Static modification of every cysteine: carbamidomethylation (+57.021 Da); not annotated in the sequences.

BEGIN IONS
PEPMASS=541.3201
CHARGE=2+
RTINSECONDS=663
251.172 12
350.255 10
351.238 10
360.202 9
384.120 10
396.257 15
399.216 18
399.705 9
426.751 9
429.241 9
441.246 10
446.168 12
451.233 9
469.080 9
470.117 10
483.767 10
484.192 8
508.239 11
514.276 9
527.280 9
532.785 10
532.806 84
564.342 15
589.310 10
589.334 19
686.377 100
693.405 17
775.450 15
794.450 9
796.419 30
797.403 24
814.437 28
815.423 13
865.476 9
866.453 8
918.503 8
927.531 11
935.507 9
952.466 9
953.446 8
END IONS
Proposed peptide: [Delta:H(2)C(2)]-KLQPAQTAAK, probability 80%; anything else, probability 20%
Labelled peaks: 589.33 [y6], 686.38 [y7], 814.44 [y8], 927.53 [y9], 396.26 [b3], 564.34 [b5], 935.51 [b9], 796.42 [y8-H2O], 797.40 [y8-NH3], 399.22 [y8-NH3++], 251.17 [b2-NH3], 775.45 [b7-H2O], 918.50 [b9-NH3], 532.81 [prec-NH3++]

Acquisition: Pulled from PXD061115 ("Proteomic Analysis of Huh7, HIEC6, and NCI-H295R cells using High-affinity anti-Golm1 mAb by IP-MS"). Species of origin: Homo sapiens. Digested with trypsin. Which instrument? Bruker Daltonics timsTOF series.